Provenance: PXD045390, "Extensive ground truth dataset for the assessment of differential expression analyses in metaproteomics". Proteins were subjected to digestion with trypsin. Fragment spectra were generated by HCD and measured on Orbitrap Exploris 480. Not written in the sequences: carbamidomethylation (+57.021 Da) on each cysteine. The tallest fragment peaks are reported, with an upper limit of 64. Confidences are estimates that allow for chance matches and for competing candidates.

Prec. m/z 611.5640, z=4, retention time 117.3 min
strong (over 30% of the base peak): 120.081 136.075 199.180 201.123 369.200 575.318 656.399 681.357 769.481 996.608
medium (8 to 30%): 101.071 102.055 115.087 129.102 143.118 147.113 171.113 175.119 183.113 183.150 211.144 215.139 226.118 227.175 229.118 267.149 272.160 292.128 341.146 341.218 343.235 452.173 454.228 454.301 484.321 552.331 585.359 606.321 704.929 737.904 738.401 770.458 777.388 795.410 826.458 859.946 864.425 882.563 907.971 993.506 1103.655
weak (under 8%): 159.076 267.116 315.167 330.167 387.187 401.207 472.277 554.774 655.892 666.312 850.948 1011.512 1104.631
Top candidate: DLTGLEPQDLPDIRPWLDHGR
Est. probability: 0.99
Modified residues: none
Chemical formula: C108H167N31O34
Precursor mass error: -0.9 ppm
Intensity explained: 39%
Protein: Formate hydrogenlyase subunit 5 (hycE, Q1M694)
Protein positions: 97-117
Ion assignments:
y1	175.119
y3	369.200
y9^2	575.318
y11^2	681.357
y12^2	737.904
y13^2	795.410
y15^2	907.971
b2	229.118
b3	330.167
b4	387.187
a2	201.123
LTG internal	272.160
PQD internal	341.146
PQDL internal	454.228
PQDLPD internal	666.312
imm Q	101.071
imm E	102.055
y12^2+i	738.401